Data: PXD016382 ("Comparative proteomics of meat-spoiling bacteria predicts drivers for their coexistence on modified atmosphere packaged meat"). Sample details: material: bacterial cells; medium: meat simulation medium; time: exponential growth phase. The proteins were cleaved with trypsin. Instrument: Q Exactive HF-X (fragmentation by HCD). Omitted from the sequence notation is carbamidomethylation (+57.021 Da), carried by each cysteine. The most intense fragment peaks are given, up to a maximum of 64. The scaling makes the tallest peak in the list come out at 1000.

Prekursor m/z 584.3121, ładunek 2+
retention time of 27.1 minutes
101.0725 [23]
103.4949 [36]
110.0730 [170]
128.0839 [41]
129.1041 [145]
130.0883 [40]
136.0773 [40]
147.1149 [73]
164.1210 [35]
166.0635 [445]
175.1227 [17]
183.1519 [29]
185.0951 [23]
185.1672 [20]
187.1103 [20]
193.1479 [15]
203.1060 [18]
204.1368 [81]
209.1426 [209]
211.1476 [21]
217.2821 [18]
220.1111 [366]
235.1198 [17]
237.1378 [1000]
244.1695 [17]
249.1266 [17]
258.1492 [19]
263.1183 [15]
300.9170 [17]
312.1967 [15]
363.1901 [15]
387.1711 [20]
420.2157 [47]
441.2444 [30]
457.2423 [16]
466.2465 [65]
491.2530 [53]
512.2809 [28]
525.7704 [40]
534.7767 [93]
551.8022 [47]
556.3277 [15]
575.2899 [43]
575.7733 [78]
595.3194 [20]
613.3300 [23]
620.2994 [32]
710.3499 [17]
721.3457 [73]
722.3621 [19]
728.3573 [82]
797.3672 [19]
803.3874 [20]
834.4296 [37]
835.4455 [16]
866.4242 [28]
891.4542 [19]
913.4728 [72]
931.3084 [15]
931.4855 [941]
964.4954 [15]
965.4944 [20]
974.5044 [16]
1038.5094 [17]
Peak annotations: 147.1149 is y1 | 204.1368 is y2 | 420.2157 is y4 | 491.2530 is y5 | 620.2994 is y6 | 721.3457 is y7 | 834.4296 is y8 | 931.4855 is y9 | 466.2465 is y9++ | 534.7767 is y10++ | 237.1378 is b2 | 964.4954 is b9 | 129.1041 is y1-H2O | 130.0883 is y1-NH3 | 187.1103 is y2-NH3 | 913.4728 is y9-H2O | 457.2423 is y9-H2O++ | 525.7704 is y10-H2O++ | 209.1426 is a2 | 183.1519 is int. PL-CO | 211.1476 is int. PL | 235.1198 is int. HP | 312.1967 is int. PLT | 512.2809 is int. PLTEA | 613.3300 is int. PLTEAT | 110.0730 is imm(H)
Matches:
1. VHPLTEATDGK (confidence 0.99)
Elemental formula: C50H82N14O18; Share of listed intensity explained: 66%; Bonds covered: 9 of 10; Order taken from the database: T8-D9